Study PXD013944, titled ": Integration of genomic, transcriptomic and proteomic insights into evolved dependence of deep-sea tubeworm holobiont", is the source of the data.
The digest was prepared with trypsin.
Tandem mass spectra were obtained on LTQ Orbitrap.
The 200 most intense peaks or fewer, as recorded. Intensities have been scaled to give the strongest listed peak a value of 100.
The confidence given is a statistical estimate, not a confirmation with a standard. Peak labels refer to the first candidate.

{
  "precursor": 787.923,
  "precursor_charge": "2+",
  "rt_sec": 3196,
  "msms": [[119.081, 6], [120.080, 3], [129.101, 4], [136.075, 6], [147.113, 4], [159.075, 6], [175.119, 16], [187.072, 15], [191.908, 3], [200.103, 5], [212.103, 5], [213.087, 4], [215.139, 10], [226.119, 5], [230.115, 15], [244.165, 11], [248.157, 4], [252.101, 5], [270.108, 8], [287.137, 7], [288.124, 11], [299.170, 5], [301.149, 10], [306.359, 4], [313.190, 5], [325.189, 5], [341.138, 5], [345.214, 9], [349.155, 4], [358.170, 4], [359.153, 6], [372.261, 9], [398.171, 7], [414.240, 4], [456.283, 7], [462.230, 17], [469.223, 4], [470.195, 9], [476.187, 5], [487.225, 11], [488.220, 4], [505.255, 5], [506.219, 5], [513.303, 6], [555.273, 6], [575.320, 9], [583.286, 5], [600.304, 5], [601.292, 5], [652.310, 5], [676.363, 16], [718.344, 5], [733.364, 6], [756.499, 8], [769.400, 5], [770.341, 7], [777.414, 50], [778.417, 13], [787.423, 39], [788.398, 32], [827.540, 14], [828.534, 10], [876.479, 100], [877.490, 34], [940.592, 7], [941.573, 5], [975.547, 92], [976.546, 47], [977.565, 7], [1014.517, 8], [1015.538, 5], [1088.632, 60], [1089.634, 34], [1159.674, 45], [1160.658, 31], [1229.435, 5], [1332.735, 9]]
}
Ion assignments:
m/z 159.075: a2
m/z 175.119: y1
m/z 187.072: b2
m/z 200.103: QA internal
m/z 212.103: TQ-H2O internal
m/z 215.139: TL internal
m/z 230.115: TQ internal
m/z 270.108: b3-H2O
m/z 287.137: y2-NH3
m/z 288.124: b3
m/z 301.149: TQA internal
m/z 313.190: QAL internal
m/z 398.171: b4-H2O
m/z 462.230: y4
m/z 470.195: b5-NH3
m/z 575.320: y5
m/z 600.304: b6
m/z 676.363: y6
m/z 777.414: y7
m/z 778.417: y7 isotope
m/z 876.479: y8
m/z 877.490: y8 isotope
m/z 975.547: y9
m/z 976.546: y9 isotope
m/z 1088.632: y10
m/z 1089.634: y10 isotope
m/z 1159.674: y11
Putative peptide: GETQALVVTTLGTER - 0.99
PTMs: none
Molecular formula: C66H115N19O25
Calculated mass: 1573.8312 Da
Share of listed intensity explained: 63%
Bond coverage: 11 of 14
Neutral mass: 1573.831 Da
Residues the ladder does not order: G1-E2, G12-E14